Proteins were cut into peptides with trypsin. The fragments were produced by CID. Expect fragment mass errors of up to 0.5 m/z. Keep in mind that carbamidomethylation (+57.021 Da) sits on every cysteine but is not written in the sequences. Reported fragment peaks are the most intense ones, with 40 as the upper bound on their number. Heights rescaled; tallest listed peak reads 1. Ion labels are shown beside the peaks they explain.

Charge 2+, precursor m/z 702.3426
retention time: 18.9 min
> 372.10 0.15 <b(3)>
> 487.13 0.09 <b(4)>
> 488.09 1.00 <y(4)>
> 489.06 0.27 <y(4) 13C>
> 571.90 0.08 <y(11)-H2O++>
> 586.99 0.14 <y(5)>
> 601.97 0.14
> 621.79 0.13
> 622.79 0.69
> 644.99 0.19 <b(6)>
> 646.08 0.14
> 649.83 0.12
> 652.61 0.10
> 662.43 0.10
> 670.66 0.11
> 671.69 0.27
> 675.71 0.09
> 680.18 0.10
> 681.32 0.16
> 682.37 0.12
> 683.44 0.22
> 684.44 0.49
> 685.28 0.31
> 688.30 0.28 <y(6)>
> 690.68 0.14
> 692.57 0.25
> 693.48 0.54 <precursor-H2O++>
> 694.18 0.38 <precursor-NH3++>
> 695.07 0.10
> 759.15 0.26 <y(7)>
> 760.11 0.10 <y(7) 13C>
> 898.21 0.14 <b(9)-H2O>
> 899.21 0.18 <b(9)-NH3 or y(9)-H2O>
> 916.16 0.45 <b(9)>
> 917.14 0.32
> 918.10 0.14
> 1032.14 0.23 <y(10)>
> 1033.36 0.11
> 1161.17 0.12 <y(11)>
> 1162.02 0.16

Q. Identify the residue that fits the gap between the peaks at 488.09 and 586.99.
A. A residue mass of 99.07, that of valine (V), matches the observed gap of 98.90.

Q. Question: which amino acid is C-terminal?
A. R, arginine.

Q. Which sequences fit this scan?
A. NKEDSAATVPTDR
Confidence: confident

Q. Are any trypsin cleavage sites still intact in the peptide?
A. Cleavage was missed after K2, for a total of 1.

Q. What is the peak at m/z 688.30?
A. The peak at m/z 688.30 comes from y(6), that is, the last 6 residues (TVPTDR), charge 1+.

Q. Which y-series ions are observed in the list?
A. y4, y5, y6, y7, y10 and y11.

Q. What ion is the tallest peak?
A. The peak at m/z 488.09 is assigned to y(4), which represents the last 4 residues (PTDR), charge 1+.